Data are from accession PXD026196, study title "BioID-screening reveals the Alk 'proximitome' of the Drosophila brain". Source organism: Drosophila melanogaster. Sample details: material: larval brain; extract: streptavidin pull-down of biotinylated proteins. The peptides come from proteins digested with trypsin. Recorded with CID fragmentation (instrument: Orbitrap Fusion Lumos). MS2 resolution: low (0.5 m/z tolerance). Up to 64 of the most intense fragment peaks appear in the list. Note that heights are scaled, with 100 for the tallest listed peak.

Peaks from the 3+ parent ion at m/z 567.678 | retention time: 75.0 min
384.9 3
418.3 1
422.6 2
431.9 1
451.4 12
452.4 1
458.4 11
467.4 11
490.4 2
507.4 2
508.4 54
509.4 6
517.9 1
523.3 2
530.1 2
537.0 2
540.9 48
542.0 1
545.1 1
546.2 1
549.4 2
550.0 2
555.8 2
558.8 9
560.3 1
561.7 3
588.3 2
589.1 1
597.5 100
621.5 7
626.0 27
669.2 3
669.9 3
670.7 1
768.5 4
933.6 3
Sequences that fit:
1. [+304.2071]-LSGQATAFLGK[+304.2071] | 0.99
Modifications: a TMTpro tag on the N-terminus and a TMTpro tag on K11; Backbone bonds with an ion: 4 of 10; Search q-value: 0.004; Protein match: Ribosomal L1 domain-containing protein CG13096 (CG13096, Q9VLK2); Location: 404-414; Protein's organism: Drosophila melanogaster; Order taken from the database: L1-A7
Ions assigned: 597.5 [b(9)(2+)]; 508.4 [y(2)]; 540.9 [b(8)(2+)]; 626.0 [b(10)(2+)]; 451.4 [y(1)]; 458.4 [b(7)-H2O(2+)]; 467.4 [b(7)(2+)]; 621.5 [y(3)]; 509.4 [y(2)+i]; 768.5 [y(4)]; 933.6 [b(7)]; 384.9 [y(4)(2+)]; 588.3 [b(9)-H2O(2+)]; 452.4 [y(1)+i]